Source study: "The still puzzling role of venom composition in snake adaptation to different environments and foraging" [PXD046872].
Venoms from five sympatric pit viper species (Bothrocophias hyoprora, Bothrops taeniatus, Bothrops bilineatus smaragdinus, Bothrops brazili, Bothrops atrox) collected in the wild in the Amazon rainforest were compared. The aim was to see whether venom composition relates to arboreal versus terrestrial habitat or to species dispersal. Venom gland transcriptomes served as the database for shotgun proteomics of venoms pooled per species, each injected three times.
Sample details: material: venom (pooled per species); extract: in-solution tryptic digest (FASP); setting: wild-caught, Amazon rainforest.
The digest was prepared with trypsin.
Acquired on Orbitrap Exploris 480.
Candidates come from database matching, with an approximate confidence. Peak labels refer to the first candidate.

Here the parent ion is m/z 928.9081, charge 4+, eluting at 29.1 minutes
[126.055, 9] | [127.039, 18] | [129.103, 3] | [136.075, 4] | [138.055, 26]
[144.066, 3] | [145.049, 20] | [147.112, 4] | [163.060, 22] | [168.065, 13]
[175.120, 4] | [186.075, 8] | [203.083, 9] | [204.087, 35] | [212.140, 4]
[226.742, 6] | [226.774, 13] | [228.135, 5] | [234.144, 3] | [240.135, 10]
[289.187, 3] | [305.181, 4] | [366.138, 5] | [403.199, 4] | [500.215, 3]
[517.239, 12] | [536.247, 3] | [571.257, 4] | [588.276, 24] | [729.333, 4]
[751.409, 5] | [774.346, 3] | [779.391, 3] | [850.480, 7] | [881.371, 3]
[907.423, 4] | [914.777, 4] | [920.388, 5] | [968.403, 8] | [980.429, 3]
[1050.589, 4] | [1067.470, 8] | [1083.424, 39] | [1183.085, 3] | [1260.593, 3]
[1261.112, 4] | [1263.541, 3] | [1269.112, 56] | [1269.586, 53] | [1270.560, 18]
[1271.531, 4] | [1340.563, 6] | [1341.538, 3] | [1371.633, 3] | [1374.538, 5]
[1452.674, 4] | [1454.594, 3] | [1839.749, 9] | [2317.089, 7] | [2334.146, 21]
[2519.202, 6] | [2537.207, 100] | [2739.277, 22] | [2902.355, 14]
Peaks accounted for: no ion series assigned
Proposed sequence: no peptide assigned
Precursor neutral mass: 3711.603 Da